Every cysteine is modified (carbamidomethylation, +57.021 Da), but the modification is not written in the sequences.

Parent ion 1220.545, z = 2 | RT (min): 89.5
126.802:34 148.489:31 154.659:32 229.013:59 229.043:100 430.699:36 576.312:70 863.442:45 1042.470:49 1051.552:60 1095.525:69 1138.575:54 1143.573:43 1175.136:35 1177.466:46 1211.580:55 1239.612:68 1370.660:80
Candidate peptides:
* DLEPDYSSYMTSSTSSIGGISSR (prob. 90%)
PTMs: none
Calculated monoisotopic mass: 2439.0748 Da
Explained intensity: 39%
Bonds covered: 6 of 22
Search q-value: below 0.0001
Species: Homo sapiens
Measured neutral mass: 2439.075 Da
Order taken from the database: D1-Y9, S13-T14, S15-I17, G18-R23
Assigned peaks:
576.31,y6
863.44,y9
1051.55,y11
1138.58,y12
1239.61,y13
1370.66,y14

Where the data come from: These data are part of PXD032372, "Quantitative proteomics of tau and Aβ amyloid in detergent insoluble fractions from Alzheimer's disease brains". In terms of species, the sample is from Homo sapiens. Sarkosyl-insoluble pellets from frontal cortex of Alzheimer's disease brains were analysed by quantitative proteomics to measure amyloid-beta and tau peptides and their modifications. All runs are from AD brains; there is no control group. The sample: material: frontal cortex; clinical group: Alzheimer's disease. The digestion used trypsin. Note that the data were acquired on Orbitrap Eclipse with HCD fragmentation.